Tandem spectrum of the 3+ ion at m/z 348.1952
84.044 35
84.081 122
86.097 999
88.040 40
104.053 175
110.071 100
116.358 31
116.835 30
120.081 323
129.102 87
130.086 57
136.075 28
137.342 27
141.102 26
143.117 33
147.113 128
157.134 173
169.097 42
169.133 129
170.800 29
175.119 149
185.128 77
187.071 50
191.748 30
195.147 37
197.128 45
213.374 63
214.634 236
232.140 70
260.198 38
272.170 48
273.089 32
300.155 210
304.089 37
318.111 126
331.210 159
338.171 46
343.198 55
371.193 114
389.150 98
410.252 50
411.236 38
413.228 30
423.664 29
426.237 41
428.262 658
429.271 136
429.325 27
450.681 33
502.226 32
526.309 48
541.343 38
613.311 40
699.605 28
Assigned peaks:
m/z 175.12: y1
m/z 232.14: y2
m/z 331.21: y3
m/z 428.26: y4
m/z 214.63: y4^2+
m/z 541.34: y5
m/z 185.13: b2
m/z 300.16: b3
m/z 371.19: b4
m/z 502.23: b5
m/z 410.25: y4-H2O
m/z 411.24: y4-NH3
m/z 157.13: a2
m/z 343.20: a4
m/z 169.13: int PV-CO
m/z 187.07: int DA
m/z 197.13: int PV
m/z 318.11: int DAM
m/z 86.10: imm(L/I)
m/z 88.04: imm(D)
m/z 104.05: imm(M)
Rank 1: AIDAMIPVGR (0.99)
Modifications: none; Chemical formula: C45H79N13O13S; Calculated monoisotopic mass: 1041.5641 Da; Mass error: -0.3 ppm; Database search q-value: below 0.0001; Order taken from the database: A1-I2

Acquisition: Taxonomy: Maribacter sp. MAR_2009_72. Sample conditions: strain: MAR_2009_72 (DSM 29384); material: cells; medium: HaHa_100V with 0.3 g/L casamino acids; treatment: galactose; dose: 2 g/L; time: harvest at OD600 0.25. Cleaved with trypsin. Which instrument and fragmentation? Q Exactive HF and HCD.